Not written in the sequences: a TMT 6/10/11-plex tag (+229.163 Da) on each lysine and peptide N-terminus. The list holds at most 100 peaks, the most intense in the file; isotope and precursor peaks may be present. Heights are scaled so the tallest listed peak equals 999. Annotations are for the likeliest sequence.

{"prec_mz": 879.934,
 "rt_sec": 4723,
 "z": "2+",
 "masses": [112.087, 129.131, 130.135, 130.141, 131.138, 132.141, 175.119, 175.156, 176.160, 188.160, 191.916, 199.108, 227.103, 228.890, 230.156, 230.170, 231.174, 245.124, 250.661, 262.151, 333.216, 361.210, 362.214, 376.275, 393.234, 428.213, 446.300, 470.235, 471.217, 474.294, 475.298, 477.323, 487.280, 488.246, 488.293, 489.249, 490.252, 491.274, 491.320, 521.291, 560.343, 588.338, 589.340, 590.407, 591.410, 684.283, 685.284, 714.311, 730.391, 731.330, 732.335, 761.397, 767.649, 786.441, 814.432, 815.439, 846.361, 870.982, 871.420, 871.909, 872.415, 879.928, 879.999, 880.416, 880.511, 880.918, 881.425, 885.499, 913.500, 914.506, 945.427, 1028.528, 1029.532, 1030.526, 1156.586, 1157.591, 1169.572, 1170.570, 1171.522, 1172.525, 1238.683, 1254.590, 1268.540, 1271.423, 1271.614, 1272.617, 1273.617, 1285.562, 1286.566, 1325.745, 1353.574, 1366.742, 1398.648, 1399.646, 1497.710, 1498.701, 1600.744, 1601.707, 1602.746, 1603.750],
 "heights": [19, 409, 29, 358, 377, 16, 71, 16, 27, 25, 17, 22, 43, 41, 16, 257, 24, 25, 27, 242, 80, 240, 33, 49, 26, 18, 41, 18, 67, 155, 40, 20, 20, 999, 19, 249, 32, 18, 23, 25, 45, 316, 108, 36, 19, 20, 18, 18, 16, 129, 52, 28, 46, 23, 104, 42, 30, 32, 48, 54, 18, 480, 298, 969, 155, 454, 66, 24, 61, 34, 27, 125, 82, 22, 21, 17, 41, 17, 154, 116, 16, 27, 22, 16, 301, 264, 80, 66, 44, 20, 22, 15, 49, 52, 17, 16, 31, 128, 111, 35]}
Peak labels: 175.119: y1 +R; 262.151: y2 +S; 488.246: y4 +PE; 731.330: y6 +QD; 846.361: y7 +D; 945.427: y8 +V; 1171.522: y10 +PE; 1285.562: y11 +N; 1398.648: y12 +L; 361.210: b1 +M; 474.294: b2 +L; 588.338: b3 +N; 814.432: b5 +PE; 913.500: b6 +V; 1028.528: b7 +D; 1156.586: b8 +Q; 1271.614: b9 +D; 1497.710: b11 +PE; 245.124: y2-17; 470.235: y4-18; 471.217: y4-17; 714.311: y6-17; 1268.540: y11-17; 1254.590: b9-17; 333.216: a1; 446.300: a2; 560.343: a3; 786.441: a5; 871.420: precursor-17^2+; 879.928: precursor^2+; 199.108: internal PE-28; 227.103: internal PE; 684.283: internal PEVDQD; 112.087: imm. R-17; 230.170: cleaved tag; 129.131: reporter ion; 130.135: reporter ion; 130.141: reporter ion; 131.138: reporter ion; 132.141: reporter ion M+1; 231.174: cleaved tag M+1; 362.214: b1 M+1; 475.298: b2 M+1; 489.249: y4 M+1; 490.252: y4 M+2; 589.340: b3 M+1; 685.284: internal PEVDQD M+1; 732.335: y6 M+1; 815.439: b5 M+1; 914.506: b6 M+1; 1029.532: b7 M+1; 1030.526: b7 M+2; 1157.591: b8 M+1; 1172.525: y10 M+1; 1272.617: b9 M+1; 1273.617: b9 M+2; 1286.566: y11 M+1; 1399.646: y12 M+1; 1498.701: b11 M+1
What it could be:
* MLNPEVDQDPESR (firm)
Modified residues: only the fixed ones
Explained intensity: 69%
Cleavages seen: 10 of 12
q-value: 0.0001
Order taken from the database: P4-E5, P10-E11

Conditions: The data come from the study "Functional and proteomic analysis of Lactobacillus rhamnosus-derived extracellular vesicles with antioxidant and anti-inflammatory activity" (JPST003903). The origin of the sample is Lacticaseibacillus rhamnosus. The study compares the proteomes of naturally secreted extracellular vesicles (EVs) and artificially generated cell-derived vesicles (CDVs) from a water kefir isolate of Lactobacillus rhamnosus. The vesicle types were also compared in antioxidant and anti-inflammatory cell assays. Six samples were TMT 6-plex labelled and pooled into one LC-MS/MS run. Sample details: strain: BS-Pro-8 (KCTC 15876BP); material: bacterial vesicles (extracellular vesicles and cell-derived vesicles, pooled); method: TMT 6-plex, nano-LC C18, Orbitrap Exploris 480; tmt channels: extracellular vesicles and cell-derived vesicles. Proteins were digested with trypsin. Peptide fragmentation: HCD.